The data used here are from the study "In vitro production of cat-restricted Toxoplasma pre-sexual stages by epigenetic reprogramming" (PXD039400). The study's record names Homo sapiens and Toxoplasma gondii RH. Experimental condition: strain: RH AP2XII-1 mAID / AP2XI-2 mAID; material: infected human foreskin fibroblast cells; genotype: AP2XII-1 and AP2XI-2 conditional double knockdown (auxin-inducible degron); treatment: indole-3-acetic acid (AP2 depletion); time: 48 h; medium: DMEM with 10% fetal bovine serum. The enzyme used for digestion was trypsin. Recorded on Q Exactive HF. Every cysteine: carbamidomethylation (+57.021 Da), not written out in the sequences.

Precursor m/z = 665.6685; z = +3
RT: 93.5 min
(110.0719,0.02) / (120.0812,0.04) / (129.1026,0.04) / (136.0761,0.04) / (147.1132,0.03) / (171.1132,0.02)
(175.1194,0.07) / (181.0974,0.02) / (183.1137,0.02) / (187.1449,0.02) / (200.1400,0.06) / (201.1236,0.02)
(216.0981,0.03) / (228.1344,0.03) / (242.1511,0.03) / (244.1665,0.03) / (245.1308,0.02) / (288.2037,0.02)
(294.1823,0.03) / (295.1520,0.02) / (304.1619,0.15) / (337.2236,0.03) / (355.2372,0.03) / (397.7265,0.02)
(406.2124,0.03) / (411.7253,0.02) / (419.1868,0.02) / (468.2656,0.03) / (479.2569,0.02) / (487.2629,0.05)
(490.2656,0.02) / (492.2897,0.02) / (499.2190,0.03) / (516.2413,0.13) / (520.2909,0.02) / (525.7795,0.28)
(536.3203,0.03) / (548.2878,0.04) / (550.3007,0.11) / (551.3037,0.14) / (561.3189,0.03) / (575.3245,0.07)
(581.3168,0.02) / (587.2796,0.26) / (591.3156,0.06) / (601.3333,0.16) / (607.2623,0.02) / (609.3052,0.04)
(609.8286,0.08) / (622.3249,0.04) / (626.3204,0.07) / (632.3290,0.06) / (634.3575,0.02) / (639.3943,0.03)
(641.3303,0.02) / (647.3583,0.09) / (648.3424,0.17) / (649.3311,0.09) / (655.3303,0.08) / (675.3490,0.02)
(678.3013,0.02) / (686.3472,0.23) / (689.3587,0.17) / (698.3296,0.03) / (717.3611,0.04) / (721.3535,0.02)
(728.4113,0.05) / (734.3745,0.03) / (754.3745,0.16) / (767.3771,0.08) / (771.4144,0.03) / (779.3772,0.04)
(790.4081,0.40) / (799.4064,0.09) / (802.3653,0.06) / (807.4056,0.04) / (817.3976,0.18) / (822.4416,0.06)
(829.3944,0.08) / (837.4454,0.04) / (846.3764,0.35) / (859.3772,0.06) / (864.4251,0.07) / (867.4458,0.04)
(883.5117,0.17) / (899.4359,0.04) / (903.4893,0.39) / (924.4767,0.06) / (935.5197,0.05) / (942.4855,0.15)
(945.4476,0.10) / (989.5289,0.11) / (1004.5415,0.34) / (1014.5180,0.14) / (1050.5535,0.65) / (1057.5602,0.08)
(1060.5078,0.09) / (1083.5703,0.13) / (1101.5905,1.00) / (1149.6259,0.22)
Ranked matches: {"AGGHFRPVLDVCVAPDER": "99%"}
Mods: only the fixed ones
Formula: C86H135N27O26S
Precursor error: +2.2 ppm
Explained intensity: 31%
Backbone bonds with an ion: 11 of 17
Source protein: U3 small nucleolar ribonucleoprotein complex-associated protein, putative (BN1205_047710, B9PUT6)
Protein positions: 244-261
Organism: Toxoplasma gondii
Stretches of unproven order: A1-R6, P7-V8
Interpreted peaks: 175.1194 [y1 +R], 304.1619 [y2 +E], 419.1868 [y3 +D], 516.2413 [y4 +P], 587.2796 [y5 +A], 686.3472 [y6 +V], 846.3764 [y7 +C], 945.4476 [y8 +V], 626.3204 [b6], 822.4416 [b8 +PV], 411.7253 [b8++], 935.5197 [b9 +L], 468.2656 [b9++], 1050.5535 [b10 +D], 525.7795 [b10++], 1149.6259 [b11 +V], 655.3303 [b12++ +C], 499.2190 [y4-NH3], 110.0719 [imm. H], 120.0812 [imm. F]
Likely also present: NLPTLTSANELR (2+, m/z 664.86): 228.1344 [b2], 288.2037 [y2], 689.3587 [y6], 790.4081 [y7], 903.4893 [y8], 1004.5415 [y9], 1101.5905 [y10]